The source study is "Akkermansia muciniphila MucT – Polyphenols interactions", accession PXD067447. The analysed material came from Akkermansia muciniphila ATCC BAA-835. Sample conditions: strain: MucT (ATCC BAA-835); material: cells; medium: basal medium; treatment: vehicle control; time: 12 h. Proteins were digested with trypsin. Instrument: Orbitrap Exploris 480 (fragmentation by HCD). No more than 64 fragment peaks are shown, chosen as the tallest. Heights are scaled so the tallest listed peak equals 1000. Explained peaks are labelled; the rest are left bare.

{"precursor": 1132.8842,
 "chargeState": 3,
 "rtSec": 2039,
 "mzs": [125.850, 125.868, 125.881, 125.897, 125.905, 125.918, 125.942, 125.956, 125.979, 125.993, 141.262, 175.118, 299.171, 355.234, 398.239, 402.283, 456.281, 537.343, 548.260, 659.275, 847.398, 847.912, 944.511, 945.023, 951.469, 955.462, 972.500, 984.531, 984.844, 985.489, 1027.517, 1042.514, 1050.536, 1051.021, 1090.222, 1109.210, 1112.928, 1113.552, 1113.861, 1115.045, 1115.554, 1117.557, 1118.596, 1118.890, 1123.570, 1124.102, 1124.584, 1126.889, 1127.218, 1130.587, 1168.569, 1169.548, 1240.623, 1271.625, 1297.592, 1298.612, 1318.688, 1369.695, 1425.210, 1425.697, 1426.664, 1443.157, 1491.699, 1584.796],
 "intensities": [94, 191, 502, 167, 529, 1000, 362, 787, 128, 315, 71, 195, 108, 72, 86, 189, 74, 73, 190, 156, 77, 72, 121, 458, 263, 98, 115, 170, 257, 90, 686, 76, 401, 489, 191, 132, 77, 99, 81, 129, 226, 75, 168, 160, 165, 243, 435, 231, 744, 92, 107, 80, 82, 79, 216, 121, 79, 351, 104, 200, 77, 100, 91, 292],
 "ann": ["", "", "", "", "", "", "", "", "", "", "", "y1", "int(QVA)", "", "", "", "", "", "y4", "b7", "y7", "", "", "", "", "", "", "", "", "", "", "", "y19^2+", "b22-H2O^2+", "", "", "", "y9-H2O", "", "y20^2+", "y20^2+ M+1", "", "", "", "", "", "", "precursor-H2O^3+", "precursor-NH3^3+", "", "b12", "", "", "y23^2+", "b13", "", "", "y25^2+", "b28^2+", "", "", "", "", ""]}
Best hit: SGGDEGRPVALEEPGQNPVSAAFRQVAEQC(+71.04)AR [toss-up]
Measured neutral mass: 3395.631 Da